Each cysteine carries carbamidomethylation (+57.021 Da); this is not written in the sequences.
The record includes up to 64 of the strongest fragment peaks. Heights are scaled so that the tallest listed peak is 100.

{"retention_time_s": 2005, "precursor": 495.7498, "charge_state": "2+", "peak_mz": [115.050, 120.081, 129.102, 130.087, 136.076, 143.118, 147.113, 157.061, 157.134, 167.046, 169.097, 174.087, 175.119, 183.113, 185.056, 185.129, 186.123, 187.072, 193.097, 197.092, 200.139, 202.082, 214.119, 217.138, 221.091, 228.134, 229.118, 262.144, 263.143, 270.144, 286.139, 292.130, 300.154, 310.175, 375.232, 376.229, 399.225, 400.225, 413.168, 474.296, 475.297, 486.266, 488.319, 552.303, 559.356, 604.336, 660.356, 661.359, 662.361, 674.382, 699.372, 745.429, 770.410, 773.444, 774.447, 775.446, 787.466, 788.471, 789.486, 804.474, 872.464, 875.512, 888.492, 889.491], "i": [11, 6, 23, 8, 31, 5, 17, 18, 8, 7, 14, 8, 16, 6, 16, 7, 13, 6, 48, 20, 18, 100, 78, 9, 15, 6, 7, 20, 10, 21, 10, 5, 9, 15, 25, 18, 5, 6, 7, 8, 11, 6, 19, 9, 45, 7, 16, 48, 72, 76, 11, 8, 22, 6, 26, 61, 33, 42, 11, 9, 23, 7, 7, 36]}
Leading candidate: GYAFIEYK (prob. 0.90)
Mods: none | Elemental formula: C49H67N9O13 | Theoretical neutral mass: 989.4858 Da | Precursor error: -0.8 ppm | Intensity explained: 16% | Cleavages seen: 5 of 7 | Organism: Homo sapiens | Neutral mass: 989.485 Da | Order not shown by the fragments: G1-Y2, I5-E6
Fragment assignments:
m/z 147.113: y1
m/z 310.175: y2
m/z 552.303: y4
m/z 699.372: y5
m/z 770.410: y6
m/z 221.091: b2
m/z 292.130: b3
m/z 129.102: y1-H2O
m/z 130.087: y1-NH3
m/z 193.097: a2
m/z 120.081: F immonium
m/z 136.076: Y immonium

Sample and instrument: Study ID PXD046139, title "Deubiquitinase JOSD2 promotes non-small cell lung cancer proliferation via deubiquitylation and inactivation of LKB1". Taxon: Homo sapiens. Conditions of this sample: material: cell lysate affinity pull-down. The digesting enzyme was trypsin. MS2 spectra: HCD, acquired on Q Exactive Plus.